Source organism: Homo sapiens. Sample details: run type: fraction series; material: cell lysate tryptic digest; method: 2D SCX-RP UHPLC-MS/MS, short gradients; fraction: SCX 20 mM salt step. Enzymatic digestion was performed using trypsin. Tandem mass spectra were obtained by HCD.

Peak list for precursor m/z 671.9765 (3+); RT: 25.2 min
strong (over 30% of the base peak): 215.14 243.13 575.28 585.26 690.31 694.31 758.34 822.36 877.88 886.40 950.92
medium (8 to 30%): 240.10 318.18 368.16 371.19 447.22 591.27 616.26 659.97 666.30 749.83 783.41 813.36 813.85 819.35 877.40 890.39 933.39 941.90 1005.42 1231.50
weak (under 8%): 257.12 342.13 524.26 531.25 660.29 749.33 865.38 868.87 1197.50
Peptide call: LQ(deam)QQQRPEDAEDGAEGGGK, almost certain, 99%
PTMs: deamidation on Q2; Elemental formula: C80H128N26O35; Calculated monoisotopic mass: 2012.9035 Da; Share of listed intensity explained: 86%; From protein: RNA cytosine C(5)-methyltransferase NSUN2 (NSUN2, Q08J23); Residues the ladder does not order: P7-E8, G13-A14, G16-K19
Assigned peaks: y4 318.18, y5 447.22, y7 575.28, y8 690.31, y9 819.35, y10 890.39, y11 1005.42, y13 1231.50, y13(2+) 616.26, y14(2+) 694.31, y15(2+) 758.34, y16(2+) 822.36, y17(2+) 886.40, y17(3+) 591.27, y18(2+) 950.92, b2 243.13, b3 371.19, b6 783.41, y15-H2O(2+) 749.33, y15-NH3(2+) 749.83, y16-H2O(2+) 813.36, y16-NH3(2+) 813.85, y17-NH3(2+) 877.88, y18-H2O(2+) 941.90, b16-NH3(2+) 868.87, a2 215.14, prec-NH3(3+) 666.30, int(QQ) 257.12, int(PED) 342.13